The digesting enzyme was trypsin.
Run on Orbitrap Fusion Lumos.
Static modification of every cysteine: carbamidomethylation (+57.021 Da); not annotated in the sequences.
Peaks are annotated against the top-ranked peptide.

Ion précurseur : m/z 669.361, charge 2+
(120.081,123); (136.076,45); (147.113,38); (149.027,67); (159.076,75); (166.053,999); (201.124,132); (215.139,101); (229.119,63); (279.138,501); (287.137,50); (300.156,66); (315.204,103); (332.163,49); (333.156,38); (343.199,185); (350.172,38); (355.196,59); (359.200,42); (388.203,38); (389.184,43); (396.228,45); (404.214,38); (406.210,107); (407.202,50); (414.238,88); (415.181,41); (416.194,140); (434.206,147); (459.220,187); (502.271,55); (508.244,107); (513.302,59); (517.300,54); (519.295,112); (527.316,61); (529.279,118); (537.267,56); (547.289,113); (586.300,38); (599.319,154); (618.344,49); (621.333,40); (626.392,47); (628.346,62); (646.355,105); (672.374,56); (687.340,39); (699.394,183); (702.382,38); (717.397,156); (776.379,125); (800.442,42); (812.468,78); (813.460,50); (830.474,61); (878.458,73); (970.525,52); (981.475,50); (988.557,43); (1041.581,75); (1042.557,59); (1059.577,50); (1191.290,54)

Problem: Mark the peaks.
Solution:
* 166.053 = y1 +M(+15.99)
* 279.138 = y2 +I
* 350.172 = y3 +A
* 407.202 = y4 +G
* 508.244 = y5 +T
* 621.333 = y6 +L
* 159.076 = b2 +TG
* 287.137 = b4 +AG
* 434.206 = b5 +F
* 547.289 = b6 +I
* 646.355 = b7 +V
* 717.397 = b8 +A
* 830.474 = b9 +L
* 988.557 = b11 +TG
* 1059.577 = b12 +A
* 215.139 = y2-CH4SO
* 332.163 = y3-H2O
* 343.199 = y4-CH4SO
* 389.184 = y4-H2O
* 416.194 = b5-H2O
* 529.279 = b6-H2O
* 628.346 = b7-H2O
* 699.394 = b8-H2O
* 812.468 = b9-H2O
* 970.525 = b11-H2O
* 1041.581 = b12-H2O
* 406.210 = a5
* 519.295 = a6
* 333.156 = internal GAGF
* 120.081 = Imm-F

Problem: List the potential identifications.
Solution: TGAGFIVALTGAIM(+15.99)
ID confidence: near certain

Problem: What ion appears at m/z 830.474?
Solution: The ion observed at m/z 830.474 is b9. It represents the first 9 residues (TGAGFIVAL), charge 1+.

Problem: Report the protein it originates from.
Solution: Formate--tetrahydrofolate ligase (fhs, Q99TD2), residues 516 to 529.

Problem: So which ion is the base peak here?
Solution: Identity of m/z 166.053: y1 - the last residue (M), charge 1+.